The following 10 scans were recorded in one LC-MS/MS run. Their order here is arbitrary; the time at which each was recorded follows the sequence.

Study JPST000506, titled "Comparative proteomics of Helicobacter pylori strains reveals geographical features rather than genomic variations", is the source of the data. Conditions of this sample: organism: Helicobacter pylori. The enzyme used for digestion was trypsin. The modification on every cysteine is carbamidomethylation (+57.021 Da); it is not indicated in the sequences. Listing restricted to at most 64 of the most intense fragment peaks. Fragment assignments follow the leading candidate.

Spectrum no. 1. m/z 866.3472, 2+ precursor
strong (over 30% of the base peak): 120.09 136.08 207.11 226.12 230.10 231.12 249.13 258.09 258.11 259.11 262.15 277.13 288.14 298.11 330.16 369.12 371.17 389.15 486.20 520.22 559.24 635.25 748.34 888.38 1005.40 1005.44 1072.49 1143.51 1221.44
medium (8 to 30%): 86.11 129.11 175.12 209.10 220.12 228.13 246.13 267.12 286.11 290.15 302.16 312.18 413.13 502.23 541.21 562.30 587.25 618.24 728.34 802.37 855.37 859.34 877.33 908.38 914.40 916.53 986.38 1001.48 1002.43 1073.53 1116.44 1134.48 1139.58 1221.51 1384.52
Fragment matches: a2 = 249.13, b2-18 = 259.11, y2 = 262.15, b2 = 277.13, b3-18 = 330.16, internal-CLD = 389.15, internal-PCLD = 486.20, y4-18 = 502.23, y4 = 520.22, y9-17^2+ = 559.24, y5-17 = 618.24, y5 = 635.25, y6 = 748.34, y7 = 908.38, y8 = 1005.40, y9-18 = 1116.44, y9 = 1134.48, y10 = 1221.51, y11 = 1384.52
Candidates:
1. EFAYSEPCLDEEDK, probability 0.99
Retention time: 30.0 min

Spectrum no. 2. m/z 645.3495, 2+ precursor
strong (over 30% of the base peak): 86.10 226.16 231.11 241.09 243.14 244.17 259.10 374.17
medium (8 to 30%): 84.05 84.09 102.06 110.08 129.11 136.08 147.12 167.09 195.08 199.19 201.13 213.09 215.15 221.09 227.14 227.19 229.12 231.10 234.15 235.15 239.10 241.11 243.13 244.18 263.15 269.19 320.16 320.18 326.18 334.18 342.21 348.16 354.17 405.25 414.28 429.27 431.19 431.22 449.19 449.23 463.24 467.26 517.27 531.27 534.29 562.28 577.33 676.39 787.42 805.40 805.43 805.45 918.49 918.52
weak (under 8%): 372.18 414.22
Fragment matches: a1 = 102.06, y1 = 147.12, y2-18 = 226.16, y2-17 = 227.14, a2 = 231.10, b2-18 = 241.09, y2 = 244.17, b2 = 259.10, internal-VYG = 320.16, internal-YGL = 334.18, internal-LEV = 342.21, b3-18 = 354.17, b3 = 372.18, y4 = 414.28, b4-18 = 467.26, y5 = 577.33, y6 = 676.39, y7-18 = 787.42, y7 = 805.45, y8 = 918.52
Candidates:
1. EEILEVYGLPK, probability 0.99
Retention time: 106.1 min

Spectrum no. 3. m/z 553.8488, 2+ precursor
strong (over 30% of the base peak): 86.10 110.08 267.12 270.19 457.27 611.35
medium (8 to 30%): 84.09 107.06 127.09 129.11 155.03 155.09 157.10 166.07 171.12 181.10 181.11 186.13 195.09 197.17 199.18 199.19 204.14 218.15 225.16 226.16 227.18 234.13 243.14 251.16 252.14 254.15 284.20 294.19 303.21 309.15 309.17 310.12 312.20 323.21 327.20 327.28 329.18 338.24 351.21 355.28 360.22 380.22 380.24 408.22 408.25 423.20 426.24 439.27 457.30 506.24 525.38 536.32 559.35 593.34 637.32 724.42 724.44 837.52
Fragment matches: a2 = 129.11, b2 = 157.10, y2-18 = 186.13, y2 = 204.14, internal-GPP = 252.14, internal-PGV = 254.15, b3 = 270.19, internal-LIG = 284.20, y3 = 303.21, internal-GPPG = 309.15, y4 = 360.22, internal-PPGVG = 408.22, y5 = 457.27, y7 = 611.35, y8 = 724.44, y9 = 837.52
Candidates:
1. GVLLIGPPGVGK, probability 0.99
Retention time: 66.7 min

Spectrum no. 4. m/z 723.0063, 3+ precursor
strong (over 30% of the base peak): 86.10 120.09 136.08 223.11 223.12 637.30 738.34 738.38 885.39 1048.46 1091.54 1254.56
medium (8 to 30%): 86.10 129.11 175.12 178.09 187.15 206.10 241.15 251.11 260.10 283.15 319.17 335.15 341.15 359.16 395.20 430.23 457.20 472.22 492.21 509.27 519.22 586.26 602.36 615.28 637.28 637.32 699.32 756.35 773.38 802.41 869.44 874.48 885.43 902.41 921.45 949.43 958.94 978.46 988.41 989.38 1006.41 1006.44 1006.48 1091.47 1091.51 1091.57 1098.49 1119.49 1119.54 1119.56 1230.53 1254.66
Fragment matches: imm(L/I) = 86.10, y1 = 175.12, a2 = 223.11, b2 = 251.11, y3 = 395.20, y4-17 = 492.21, y6 = 637.30, y7 = 738.34, b7-18 = 802.41, y8 = 885.43, y16^2+ = 902.41, a8 = 921.45, b8 = 949.43, y17^2+ = 958.94, a9 = 978.46, b9-18 = 988.41, b9 = 1006.44, y9 = 1048.46, a10 = 1091.54, b10 = 1119.54
Candidates:
1. SYLGNREEGLYFTGANGYR, probability 0.99
Retention time: 62.2 min

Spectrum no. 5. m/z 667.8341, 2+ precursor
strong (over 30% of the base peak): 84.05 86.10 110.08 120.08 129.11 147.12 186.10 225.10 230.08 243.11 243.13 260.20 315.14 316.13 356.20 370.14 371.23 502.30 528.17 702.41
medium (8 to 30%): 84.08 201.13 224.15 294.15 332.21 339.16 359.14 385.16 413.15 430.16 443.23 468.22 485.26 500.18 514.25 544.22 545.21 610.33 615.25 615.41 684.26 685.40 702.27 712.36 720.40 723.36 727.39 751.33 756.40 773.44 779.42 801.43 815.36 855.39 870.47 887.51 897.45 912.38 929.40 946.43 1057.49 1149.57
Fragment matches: imm(K-17) = 84.08, y1 = 147.12, y2 = 260.20, b3-18 = 315.14, b3-17 = 316.13, internal-LNQ = 356.20, y3-17 = 371.23, b4-18 = 430.16, internal-SLNQ = 443.23, y4-17 = 485.26, y4 = 502.30, b5-18 = 544.22, b5-17 = 545.21, b6-18 = 615.25, y5 = 615.41, y6-17 = 685.40, b7-18 = 702.27, y6 = 702.41, y7-17 = 756.40, y7 = 773.44, b8-18 = 815.36, y8-17 = 870.47, y8 = 887.51, b9-18 = 929.40, b10-18 = 1057.49, y10 = 1149.57
Candidates:
1. QGFDNASLNQIK, probability 0.99
Retention time: 2.4 min

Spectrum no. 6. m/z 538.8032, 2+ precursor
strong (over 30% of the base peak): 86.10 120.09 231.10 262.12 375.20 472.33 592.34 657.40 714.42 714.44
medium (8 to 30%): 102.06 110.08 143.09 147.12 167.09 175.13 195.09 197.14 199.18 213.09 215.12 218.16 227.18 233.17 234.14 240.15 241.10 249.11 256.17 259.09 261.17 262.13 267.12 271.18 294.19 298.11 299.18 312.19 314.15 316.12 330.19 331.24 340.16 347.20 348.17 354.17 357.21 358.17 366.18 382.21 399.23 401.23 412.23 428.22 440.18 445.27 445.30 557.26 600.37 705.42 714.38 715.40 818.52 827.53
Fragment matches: y1 = 147.12, y2 = 218.16, a2 = 231.10, b2 = 259.09, y3 = 331.24, b3-18 = 354.17, y4 = 445.27, y5 = 592.34, y6 = 705.42, y7 = 818.52
Candidates:
1. EELLFNLAK, probability 0.99
Retention time: 105.9 min

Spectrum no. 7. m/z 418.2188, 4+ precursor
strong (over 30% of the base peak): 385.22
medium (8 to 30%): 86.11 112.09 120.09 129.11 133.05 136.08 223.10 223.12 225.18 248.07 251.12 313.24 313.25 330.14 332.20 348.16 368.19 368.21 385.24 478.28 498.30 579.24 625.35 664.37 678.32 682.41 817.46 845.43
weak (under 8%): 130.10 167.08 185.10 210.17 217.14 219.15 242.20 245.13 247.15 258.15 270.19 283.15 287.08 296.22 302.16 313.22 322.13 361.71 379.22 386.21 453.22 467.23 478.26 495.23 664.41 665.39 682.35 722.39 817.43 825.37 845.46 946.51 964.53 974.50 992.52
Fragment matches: a1 = 129.11, a2 = 242.20, y2-17 = 258.15, b2 = 270.19, internal-PSY-18 = 330.14, y3 = 332.20, internal-PSY = 348.16, b3-17 = 368.19, b3 = 385.22, internal-PSYF = 495.23, b4 = 498.30, y5 = 579.24, b6-18 = 664.37, y6 = 678.32, b6 = 682.41, a7 = 817.46, y7 = 825.37, b7 = 845.46, a8 = 964.53, b8-18 = 974.50, b8 = 992.52
Candidates:
1. RLDIPSYFVCSGQK, probability 0.99
Retention time: 85.5 min

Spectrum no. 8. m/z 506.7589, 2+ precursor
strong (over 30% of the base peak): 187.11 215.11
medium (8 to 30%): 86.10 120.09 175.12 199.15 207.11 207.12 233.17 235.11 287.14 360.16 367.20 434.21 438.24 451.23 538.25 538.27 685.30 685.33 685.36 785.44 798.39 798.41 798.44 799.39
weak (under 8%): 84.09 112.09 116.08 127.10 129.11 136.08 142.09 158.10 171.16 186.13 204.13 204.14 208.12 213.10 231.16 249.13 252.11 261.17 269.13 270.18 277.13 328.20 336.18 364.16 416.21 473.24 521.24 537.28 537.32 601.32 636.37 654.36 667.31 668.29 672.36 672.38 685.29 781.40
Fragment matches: y1 = 175.12, a2 = 187.11, b2 = 215.11, y2-17 = 287.14, b3 = 328.20, y3-17 = 434.21, y3 = 451.23, y4-17 = 521.24, y4 = 538.27, y5-18 = 667.31, y5-17 = 668.29, y5 = 685.33, y6-17 = 781.40, y6 = 798.41
Candidates:
1. DVLFSFER, probability 0.99
Retention time: 109.7 min

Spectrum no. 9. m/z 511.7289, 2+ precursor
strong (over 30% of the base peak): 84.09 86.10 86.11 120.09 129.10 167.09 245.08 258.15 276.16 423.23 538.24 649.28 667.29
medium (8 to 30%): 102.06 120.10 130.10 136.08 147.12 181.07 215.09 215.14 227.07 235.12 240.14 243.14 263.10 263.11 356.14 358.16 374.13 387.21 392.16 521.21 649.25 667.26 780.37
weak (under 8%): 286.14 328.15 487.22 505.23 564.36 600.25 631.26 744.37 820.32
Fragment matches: imm(E) = 102.06, y1-18 = 129.10, y1 = 147.12, a2 = 215.09, y2-18 = 258.15, y2 = 276.16, internal-LED = 358.16, y3 = 423.23, internal-LEDF = 505.23, y4-17 = 521.21, y4 = 538.24, b5 = 600.25, y5-18 = 649.28, y5 = 667.29, y6 = 780.37
Candidates:
1. [Gln->pyro-Glu]-QMLEDFEK, probability 0.99
Retention time: 88.7 min

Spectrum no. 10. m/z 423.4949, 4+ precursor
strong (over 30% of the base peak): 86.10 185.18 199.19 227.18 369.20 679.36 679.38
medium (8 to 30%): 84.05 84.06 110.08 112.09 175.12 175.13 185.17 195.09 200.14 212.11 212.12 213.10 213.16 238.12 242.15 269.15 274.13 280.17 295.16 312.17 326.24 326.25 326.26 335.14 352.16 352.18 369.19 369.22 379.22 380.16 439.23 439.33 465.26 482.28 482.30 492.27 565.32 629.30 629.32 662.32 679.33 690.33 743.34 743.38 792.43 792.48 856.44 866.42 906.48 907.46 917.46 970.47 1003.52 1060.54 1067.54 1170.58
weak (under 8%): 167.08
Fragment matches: y1 = 175.12, a2 = 199.19, b2 = 227.18, y2-17 = 295.16, y2 = 312.17, b3 = 326.25, y3-17 = 352.18, y3 = 369.20, internal-PNLN = 439.23, b4 = 439.33, y4-17 = 465.26, y4 = 482.28, y5-64 = 565.32, y5 = 629.32, y6-64 = 679.36, y6 = 743.38, y7 = 856.44, y8-64 = 906.48, y8 = 970.47, y9 = 1067.54
Candidates:
1. ILVIQGPNLNM[Oxidation]LGHR, probability 0.99
Retention time: 77.6 min